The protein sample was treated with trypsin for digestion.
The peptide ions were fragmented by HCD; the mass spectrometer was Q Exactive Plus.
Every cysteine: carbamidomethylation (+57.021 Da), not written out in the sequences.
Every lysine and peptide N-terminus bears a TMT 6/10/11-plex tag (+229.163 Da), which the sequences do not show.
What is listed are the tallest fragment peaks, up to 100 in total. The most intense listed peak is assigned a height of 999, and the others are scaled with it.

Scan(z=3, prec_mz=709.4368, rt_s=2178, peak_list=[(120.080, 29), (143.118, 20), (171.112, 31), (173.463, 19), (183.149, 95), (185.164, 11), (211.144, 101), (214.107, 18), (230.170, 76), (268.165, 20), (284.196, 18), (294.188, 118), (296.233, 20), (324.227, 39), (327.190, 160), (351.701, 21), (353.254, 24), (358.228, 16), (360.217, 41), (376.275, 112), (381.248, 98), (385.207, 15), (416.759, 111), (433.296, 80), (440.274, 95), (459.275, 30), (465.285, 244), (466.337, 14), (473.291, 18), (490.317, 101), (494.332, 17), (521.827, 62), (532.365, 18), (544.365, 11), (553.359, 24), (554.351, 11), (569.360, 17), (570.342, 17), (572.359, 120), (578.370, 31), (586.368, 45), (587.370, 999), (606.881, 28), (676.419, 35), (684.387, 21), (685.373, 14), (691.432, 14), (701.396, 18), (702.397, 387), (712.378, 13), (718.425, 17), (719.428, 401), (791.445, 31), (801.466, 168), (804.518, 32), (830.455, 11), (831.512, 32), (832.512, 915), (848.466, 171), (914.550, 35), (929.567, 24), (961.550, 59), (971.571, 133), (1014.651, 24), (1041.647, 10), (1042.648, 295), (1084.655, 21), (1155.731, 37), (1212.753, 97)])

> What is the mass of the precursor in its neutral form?
2125.289 Da = 3 × (m/z − 1.00728).

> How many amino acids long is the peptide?
15 residues.

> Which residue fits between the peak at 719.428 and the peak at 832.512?
Observed 113.084, residue mass 113.084, matched to leucine or isoleucine (L/I).

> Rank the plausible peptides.
QTIFLPLIGLVDPNK
ID confidence: 0.99

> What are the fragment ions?
120.080 = imm(F), 143.118 = IG-CO internal, 171.112 = IG internal, 183.149 = LP-CO internal, 211.144 = LP internal, 230.170 = intact tag, 284.196 = LIG internal, 294.188 = y3++, 324.227 = LPL internal, 351.701 = y4++, 358.228 = b1+, 376.275 = y1+, 381.248 = PLIG internal, 385.207 = GLVD internal, 459.275 = b2+, 473.291 = y2-NH3+, 490.317 = y2+, 494.332 = PLIGL internal, 544.365 = a3+, 554.351 = b3-H2O+, 569.360 = y3-H2O+, 570.342 = y3-NH3+, 572.359 = b3+, 587.370 = y3+, 684.387 = y4-H2O+, 685.373 = y4-NH3+, 691.432 = a4+, 702.397 = y4+, 719.428 = b4+, 801.466 = y5+, 804.518 = a5+, 832.512 = b5+, 914.550 = y6+, 929.567 = b6+, 971.571 = y7+, 1014.651 = a7+, 1042.648 = b7+, 1084.655 = y8+, 1155.731 = b8+, 1212.753 = b9+

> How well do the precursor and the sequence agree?
The error is -1.5 ppm relative to the theoretical m/z of 709.4378.